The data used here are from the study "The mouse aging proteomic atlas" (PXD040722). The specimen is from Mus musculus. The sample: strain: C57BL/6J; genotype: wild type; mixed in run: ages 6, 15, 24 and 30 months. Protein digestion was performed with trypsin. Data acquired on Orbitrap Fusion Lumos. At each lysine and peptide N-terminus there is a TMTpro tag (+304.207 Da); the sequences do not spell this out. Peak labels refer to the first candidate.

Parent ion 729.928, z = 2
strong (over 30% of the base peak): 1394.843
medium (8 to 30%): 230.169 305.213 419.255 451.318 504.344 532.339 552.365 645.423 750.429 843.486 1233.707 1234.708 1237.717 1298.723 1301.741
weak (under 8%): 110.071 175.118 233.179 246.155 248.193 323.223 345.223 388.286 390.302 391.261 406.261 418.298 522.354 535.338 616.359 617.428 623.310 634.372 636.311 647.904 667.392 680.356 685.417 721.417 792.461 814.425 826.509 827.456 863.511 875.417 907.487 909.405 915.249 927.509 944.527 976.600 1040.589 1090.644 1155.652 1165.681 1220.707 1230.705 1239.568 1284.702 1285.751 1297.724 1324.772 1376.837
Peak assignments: 305.213: cleaved tag; 391.261: a1; 419.255: b1; 451.318: y1; 504.344: a2; 532.339: b2; 535.338: y2-17; 552.365: y2; 617.428: a3; 645.423: b3; 667.392: y3; 721.417: precursor-17^2; 750.429: y4-64; 792.461: b4; 814.425: y4; 843.486: b5-64; 863.511: y5-64; 907.487: b5; 927.509: y5; 944.527: b6-64; 976.600: y6-64; 1040.589: y6
Best candidate: NILM(ox)DTK
Confidence: 0.99
Next best: nothing close
Calculated monoisotopic mass: 1457.8409 Da
Bonds covered: 6 of 6
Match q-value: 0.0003
Protein's organism: Mus musculus
Measured neutral mass: 1457.841 Da
Order not fixed by the main ion series: none